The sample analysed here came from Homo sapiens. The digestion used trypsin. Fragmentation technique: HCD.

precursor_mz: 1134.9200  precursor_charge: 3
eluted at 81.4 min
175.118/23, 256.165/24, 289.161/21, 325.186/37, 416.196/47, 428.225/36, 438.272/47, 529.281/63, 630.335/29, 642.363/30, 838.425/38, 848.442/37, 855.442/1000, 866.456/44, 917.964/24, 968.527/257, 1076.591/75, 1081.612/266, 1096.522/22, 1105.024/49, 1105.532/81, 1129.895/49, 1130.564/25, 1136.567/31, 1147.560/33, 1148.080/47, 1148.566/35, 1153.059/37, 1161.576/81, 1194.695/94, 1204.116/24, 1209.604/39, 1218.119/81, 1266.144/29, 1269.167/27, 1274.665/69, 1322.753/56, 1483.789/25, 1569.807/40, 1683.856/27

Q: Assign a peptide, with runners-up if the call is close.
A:
  (+43.01)-VIC(+57.02)ILSHPIKNTNDANSC(+57.02)QIIIPQNQVNR [confident]

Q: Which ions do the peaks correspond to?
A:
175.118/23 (y1), 256.165/24 (b2), 289.161/21 (y2), 325.186/37 (none), 416.196/47 (b3), 428.225/36 (y7++), 438.272/47 (none), 529.281/63 (b4), 630.335/29 (y5), 642.363/30 (b5), 838.425/38 (y7-NH3), 848.442/37 (b7-H2O), 855.442/1000 (y7), 866.456/44 (b7), 917.964/24 (none), 968.527/257 (y8), 1076.591/75 (b9), 1081.612/266 (y9), 1096.522/22 (b19-NH3++), 1105.024/49 (b19++), 1105.532/81 (b19++ 13C), 1129.895/49 (none), 1130.564/25 (none), 1136.567/31 (none), 1147.560/33 (none), 1148.080/47 (none), 1148.566/35 (none), 1153.059/37 (b20-NH3++), 1161.576/81 (b20++), 1194.695/94 (y10), 1204.116/24 (none), 1209.604/39 (b21-NH3++), 1218.119/81 (b21++), 1266.144/29 (b22-NH3++), 1269.167/27 (none), 1274.665/69 (b22++), 1322.753/56 (y11), 1483.789/25 (none), 1569.807/40 (y13), 1683.856/27 (y14)